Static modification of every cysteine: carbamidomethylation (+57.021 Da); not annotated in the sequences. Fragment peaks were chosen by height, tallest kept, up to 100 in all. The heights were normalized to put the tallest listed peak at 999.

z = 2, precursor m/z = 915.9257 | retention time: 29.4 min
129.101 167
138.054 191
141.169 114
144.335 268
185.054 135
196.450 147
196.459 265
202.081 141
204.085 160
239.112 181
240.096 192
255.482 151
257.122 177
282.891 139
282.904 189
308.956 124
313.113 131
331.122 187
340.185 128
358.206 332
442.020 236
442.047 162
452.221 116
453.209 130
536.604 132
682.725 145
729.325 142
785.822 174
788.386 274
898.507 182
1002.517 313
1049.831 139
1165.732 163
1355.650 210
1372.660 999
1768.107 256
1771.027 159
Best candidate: DSQQPDGTTINTNTPNK
Conf.: probable
Formula: C73H119N23O32
Matched intensity: 34%
Cleavages seen: 5 of 16
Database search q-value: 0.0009
Protein match: Serine/threonine-protein phosphatase (ppp3cca, A0A671VYG9)
Protein's organism: Sparus aurata
Measured neutral mass: 1829.837 Da
Order not shown by the fragments: D1-Q3, P5-T8, T9-I10, N11-T14, P15-K17
Marked peaks: 129.101 y1-H2O+ | 185.054 b2-H2O+ | 313.113 b3-H2O+ | 331.122 b3+ | 358.206 y3+ | 788.386 y7+ | 1002.517 y9+ | 1372.660 y13+

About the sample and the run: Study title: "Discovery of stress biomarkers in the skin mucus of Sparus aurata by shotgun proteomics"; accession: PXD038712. The sample was obtained from Sparus aurata. The sample: material: skin mucus; treatment: hypoxia. Digested with trypsin. The measurements were made on Q Exactive.